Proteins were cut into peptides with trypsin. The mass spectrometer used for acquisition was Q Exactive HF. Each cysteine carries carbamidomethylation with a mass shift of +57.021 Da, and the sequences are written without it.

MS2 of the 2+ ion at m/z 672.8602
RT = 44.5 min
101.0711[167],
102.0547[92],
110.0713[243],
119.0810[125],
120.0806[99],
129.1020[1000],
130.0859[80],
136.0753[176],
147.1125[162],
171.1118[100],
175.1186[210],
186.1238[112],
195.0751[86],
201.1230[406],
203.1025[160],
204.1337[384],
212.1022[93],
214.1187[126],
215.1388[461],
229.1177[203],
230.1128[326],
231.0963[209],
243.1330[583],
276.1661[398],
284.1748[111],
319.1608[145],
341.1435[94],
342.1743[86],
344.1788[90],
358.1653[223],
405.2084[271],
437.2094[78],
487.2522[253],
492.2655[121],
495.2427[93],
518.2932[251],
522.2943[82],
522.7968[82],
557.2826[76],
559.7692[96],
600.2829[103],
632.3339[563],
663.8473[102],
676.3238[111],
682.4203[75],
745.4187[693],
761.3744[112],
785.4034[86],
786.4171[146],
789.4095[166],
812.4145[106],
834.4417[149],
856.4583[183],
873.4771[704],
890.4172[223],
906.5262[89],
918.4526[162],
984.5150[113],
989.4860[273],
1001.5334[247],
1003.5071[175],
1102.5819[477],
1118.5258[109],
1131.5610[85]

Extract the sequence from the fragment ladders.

The uncharged mass of the precursor at m/z 672.8602 (2+) is 1343.706 Da.

Stepping through the y ions from the C-terminus, beginning from water plus a proton (19.018):
y1 175.1186: +156.1008 = R
y2 276.1661: +101.0475 = T
y3 405.2084: +129.0423 = E
y4 518.2932: +113.0848 = L/I
y5 632.3339: +114.0407 = N
y6 745.4187: +113.0848 = L/I
y7 873.4771: +128.0584 = Q
y8 1001.5334: +128.0563 = Q
y9 1102.5819: +101.0485 = T
Last y -> MH+ (whole peptide): 242.13 = maybe E + L/I, or K + N; order not shown

b series from the N-terminal end, starting value H+ (1.007):
b2 243.1330: +242.1257 = maybe E + L/I, or K + N; order not shown
b3 344.1788: +101.0458 = T

These singly charged ions give only part of the sequence: [gap 242.1257]TQQLNLETR. Leu and Ile weigh the same, so both are written L.

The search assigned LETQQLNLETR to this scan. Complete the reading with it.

LE weighs 242.127, for the gap of 242.1257.
Whole peptide: calculated 1343.704 Da, measured 1343.706.

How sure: 0.99
Interpreted peaks:
101.0711 imm(Q)
102.0547 imm(E)
175.1186 y1
203.1025 internal ET-CO
212.1022 internal TQ-H2O
215.1388 a2
230.1128 internal TQ
231.0963 internal ET
243.1330 b2
276.1661 y2
344.1788 b3
405.2084 y3
492.2655 y8-H2O++
518.2932 y4
632.3339 y5
663.8473 prec-H2O++
745.4187 y6
856.4583 y7-NH3
873.4771 y7
984.5150 y8-NH3
1001.5334 y8
1102.5819 y9